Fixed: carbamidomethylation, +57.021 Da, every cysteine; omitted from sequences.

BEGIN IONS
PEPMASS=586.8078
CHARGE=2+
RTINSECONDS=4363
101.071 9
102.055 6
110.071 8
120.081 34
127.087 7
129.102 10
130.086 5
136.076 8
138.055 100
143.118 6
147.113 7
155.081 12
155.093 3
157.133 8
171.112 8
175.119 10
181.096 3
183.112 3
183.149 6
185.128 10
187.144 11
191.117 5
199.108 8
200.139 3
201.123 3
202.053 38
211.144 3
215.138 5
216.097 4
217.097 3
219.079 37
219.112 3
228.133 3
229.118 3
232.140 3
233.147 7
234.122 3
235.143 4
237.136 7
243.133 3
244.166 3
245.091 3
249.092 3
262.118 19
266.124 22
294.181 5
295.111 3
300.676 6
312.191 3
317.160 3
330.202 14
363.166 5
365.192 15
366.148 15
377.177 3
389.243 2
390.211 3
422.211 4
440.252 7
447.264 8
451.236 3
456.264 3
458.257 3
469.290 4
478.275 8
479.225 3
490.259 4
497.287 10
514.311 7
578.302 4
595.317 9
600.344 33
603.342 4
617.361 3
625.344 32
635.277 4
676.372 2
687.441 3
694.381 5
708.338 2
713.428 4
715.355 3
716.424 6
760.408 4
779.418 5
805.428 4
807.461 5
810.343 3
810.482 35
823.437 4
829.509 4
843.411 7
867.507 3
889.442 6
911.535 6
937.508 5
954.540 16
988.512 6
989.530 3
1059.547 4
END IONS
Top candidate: AM(+15.99)FIVHQPTL
Chance of being right: 0.99
Molecular formula: C54H85N13O14S; Precursor mass error: -4.2 ppm; Intensity explained: 31%; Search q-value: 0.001; Source protein: Ribulose bisphosphate carboxylase small subunit, chloroplastic (RBCS, A0A176W791); Position in protein: 172-181; Observed mass: 1171.601 Da; Order not fixed by the main ion series: A1-M2, T9-L10
What each peak is:
219.079 → b2
120.081 → imm(F)
954.540 → y8
365.192 → internal-VHQ
366.148 → b3
330.202 → y3
155.081 → b2-64
497.287 → internal-FIVH
595.317 → y5
101.071 → imm(Q)
110.071 → imm(H)
478.275 → internal-IVHQ
233.147 → y2
843.411 → b7
440.252 → y4-18
694.381 → y6
779.418 → b7-64
807.461 → y7
215.138 → y2-18
937.508 → y8-17
422.211 → b7^2
578.302 → b5
458.257 → y4
479.225 → b4
451.236 → a4
312.191 → y3-18
715.355 → b6
676.372 → y6-18

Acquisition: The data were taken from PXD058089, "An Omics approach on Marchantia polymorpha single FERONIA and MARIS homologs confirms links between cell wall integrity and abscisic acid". Organism(s): Marchantia polymorpha. Recorded for this sample: run type: fraction series; material: thallus with rhizoids; pooled conditions: Tak-1, Tak-2, Mpfer-1, Mpmri-1; extract: strong cation exchange fractionation; fraction: SCX fraction 7. Digested with trypsin. Acquisition: HCD on Q Exactive Plus.